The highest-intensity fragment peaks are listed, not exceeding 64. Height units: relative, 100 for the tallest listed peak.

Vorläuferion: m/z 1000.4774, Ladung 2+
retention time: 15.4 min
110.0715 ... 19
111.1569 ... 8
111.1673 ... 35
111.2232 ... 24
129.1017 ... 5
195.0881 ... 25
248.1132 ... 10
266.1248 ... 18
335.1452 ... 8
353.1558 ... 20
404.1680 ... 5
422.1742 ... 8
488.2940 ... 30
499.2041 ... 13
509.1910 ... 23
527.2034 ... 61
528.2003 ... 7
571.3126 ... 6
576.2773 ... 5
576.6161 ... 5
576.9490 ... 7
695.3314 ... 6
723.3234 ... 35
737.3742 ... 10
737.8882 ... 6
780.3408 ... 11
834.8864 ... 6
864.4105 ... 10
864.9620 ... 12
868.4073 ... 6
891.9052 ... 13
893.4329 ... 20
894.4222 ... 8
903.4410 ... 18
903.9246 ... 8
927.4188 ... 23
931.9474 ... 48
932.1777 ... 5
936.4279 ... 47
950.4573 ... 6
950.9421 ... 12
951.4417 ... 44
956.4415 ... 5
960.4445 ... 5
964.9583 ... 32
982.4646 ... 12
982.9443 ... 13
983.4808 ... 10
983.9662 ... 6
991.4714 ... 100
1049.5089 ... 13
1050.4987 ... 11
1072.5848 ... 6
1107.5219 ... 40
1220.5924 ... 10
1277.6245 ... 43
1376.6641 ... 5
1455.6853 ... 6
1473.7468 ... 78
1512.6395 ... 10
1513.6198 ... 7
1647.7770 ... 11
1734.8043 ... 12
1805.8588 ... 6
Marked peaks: {"488.2940": "y4", "864.4105": "y8", "951.4417": "y9 +S", "1050.4987": "y10 +V", "1107.5219": "y11 +G", "1220.5924": "y12 +L", "1277.6245": "y13 +G", "1473.7468": "y15 +PV", "737.3742": "y15++", "1647.7770": "y16 +C[Propionamide]", "1734.8043": "y17 +S", "1805.8588": "y18 +A", "903.4410": "y18++", "931.9474": "y19++ +G", "195.0881": "b2 +HG", "266.1248": "b3 +A", "353.1558": "b4 +S", "527.2034": "b5 +C[Propionamide]", "723.3234": "b7 +PV", "780.3408": "b8 +G", "893.4329": "b9 +L", "950.4573": "b10 +G", "1049.5089": "b11 +V", "1512.6395": "b16", "834.8864": "b17++ +R", "891.9052": "b18++ +N", "927.4188": "b19++ +A", "129.1017": "y1-H2O", "894.4222": "y18-H2O++", "248.1132": "b3-H2O", "335.1452": "b4-H2O", "509.1910": "b5-H2O", "499.2041": "a5", "695.3314": "a7", "991.4714": "prec-H2O++", "110.0715": "Imm-H"}
Possible identities:
* HGASC[Propionamide]PVGLGVSCSADRNAK: 0.90
Modified residues: propionamide on C5; Formula: C80H134N28O28S2; Theoretical neutral mass: 1998.9364 Da; Error: +1.9 ppm; Cleavages seen: 15 of 19; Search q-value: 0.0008; Taxon: Akkermansia muciniphila; Observed mass: 1998.940 Da; Order not fixed by the main ion series: P6-V7, C13-D16

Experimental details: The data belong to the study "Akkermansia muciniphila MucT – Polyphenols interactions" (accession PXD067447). The sample was sourced from Akkermansia muciniphila ATCC BAA-835. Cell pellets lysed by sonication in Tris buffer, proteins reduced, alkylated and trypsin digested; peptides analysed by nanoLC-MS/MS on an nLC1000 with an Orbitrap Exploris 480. The sample: strain: MucT (ATCC BAA-835); material: cells; medium: basal medium; treatment: vehicle control; time: 21 h. The protease used was trypsin. Peptides were fragmented with HCD and the spectra were recorded on Orbitrap Exploris 480.